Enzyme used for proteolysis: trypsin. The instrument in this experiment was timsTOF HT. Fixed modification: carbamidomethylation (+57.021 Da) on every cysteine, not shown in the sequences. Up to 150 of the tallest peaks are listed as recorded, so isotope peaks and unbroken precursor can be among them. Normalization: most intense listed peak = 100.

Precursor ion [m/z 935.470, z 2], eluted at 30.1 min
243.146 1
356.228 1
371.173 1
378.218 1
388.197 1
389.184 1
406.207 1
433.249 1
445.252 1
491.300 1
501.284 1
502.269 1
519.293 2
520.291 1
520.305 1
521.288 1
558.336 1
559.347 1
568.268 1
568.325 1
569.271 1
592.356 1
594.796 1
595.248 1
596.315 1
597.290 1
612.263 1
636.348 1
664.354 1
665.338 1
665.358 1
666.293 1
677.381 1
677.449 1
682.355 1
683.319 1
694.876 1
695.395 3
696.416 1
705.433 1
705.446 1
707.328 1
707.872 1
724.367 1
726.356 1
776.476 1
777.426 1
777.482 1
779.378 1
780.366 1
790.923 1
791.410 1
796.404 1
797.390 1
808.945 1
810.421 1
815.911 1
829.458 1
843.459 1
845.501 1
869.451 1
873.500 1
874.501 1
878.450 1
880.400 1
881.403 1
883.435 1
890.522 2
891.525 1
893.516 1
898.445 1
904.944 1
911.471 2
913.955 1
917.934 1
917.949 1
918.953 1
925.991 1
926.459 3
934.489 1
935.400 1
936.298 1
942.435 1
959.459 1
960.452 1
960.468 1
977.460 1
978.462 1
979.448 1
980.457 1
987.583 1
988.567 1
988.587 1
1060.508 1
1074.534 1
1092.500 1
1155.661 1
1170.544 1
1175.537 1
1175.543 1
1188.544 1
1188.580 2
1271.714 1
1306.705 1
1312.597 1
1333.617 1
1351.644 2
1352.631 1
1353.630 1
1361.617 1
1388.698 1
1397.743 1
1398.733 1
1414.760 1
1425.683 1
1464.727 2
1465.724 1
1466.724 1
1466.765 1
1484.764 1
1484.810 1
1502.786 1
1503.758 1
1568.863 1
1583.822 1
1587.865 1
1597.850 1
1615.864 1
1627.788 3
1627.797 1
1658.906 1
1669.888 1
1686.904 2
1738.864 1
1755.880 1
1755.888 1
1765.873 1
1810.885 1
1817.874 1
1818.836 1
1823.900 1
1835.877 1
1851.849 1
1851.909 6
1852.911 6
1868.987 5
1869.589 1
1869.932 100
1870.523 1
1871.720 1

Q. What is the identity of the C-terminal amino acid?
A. That is arginine (R).

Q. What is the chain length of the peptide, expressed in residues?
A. 15 amino acid residues.

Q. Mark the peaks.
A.
* 243.146 = b2
* 378.218 = a3
* 388.197 = b3-H2O
* 389.184 = b3-NH3
* 406.207 = b3
* 445.252 = y4
* 491.300 = a4
* 501.284 = b4-H2O
* 502.269 = b4-NH3
* 519.293 = b4
* 558.336 = y5
* 594.796 = y10²⁺
* 682.355 = b5
* 695.395 = y6
* 779.378 = b6-NH3
* 796.404 = b6
* 810.421 = y7
* 878.450 = y14²⁺
* 911.471 = y8
* 926.459 = precursor-H2O²⁺
* 942.435 = b7-NH3
* 959.459 = b7
* 960.468 = b7 13C
* 1060.508 = b8
* 1074.534 = y9
* 1175.537 = b9
* 1188.580 = y10
* 1312.597 = b10
* 1351.644 = y11
* 1425.683 = b11
* 1464.727 = y12
* 1465.724 = y12 13C
* 1466.724 = y12 13C2
* 1627.788 = y13
* 1738.864 = y14-NH3
* 1755.880 = y14
* 1869.932 = precursor

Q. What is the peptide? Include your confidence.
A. NKYIYNYTDHLGNVR
Probability: 0.99

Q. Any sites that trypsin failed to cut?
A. 1, on the C-terminal side of K2.

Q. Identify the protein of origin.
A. RHS repeat-associated core domain-containing protein (D1631_08675, A0A3M7TFX6), residues 939 to 953; it is shared, with other genes numbering 9.

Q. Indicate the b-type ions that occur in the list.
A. b2, b3, b4, b5, b6, b7, b8, b9, b10 and b11.